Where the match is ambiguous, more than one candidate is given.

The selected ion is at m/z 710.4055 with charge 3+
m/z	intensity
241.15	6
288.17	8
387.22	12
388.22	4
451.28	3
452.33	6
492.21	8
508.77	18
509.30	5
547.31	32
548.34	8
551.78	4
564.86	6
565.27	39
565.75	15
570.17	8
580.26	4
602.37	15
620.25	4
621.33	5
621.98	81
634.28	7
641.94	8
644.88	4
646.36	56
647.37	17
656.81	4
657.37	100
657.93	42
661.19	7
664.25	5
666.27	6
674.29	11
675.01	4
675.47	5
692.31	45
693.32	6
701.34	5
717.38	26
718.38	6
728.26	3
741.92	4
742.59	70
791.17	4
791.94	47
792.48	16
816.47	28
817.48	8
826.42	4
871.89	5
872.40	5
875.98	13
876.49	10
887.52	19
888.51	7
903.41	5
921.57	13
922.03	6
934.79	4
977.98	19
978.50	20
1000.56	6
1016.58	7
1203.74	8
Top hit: [TMTpro]-EDADPALLLAVAVC[Carbamidomethyl]VIR (prob. 99%)
Modified residues: a TMTpro tag on the N-terminus and carbamidomethylation on C14
Calculated monoisotopic mass: 2128.1887 Da
Precursor error: +2.8 ppm
Intensity explained: 67%
Bonds covered: 13 of 16
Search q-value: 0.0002
Protein: Tubby C 2 family protein (KY5_4141c, A0A291QBS7)
Residues: 139-155
Precursor neutral mass: 2128.195 Da
Matched peaks: y2 (288.17); y3 (387.22); y3 iso1 (388.22); b7++ (508.77); y4 (547.31); y4 iso1 (548.34); b8++ (565.27); b3-H2O (602.37); b3 (620.25); b9++ (621.98); y5 (646.36); y5 iso1 (647.37); b10++ (657.37); y6 (717.38); y6 iso1 (718.38); b12++ (742.59); y15++ (791.17); b13++ (791.94); y7 (816.47); y7 iso1 (817.48); b14++ (871.89); y8 (887.52); y8 iso1 (888.51); b6 (903.41); b15++ (921.57); b16++ (978.50); y9 (1000.56); b7 (1016.58)

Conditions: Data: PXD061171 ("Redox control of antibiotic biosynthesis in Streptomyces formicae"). The sample was obtained from Streptomyces formicae. Experimental condition: material: whole-cell biomass; medium: SFM agar; time: 5 days growth. Protein digestion was performed with trypsin. Acquired on Orbitrap Eclipse with CID. The fragment scans are low resolution (about ±0.5 m/z).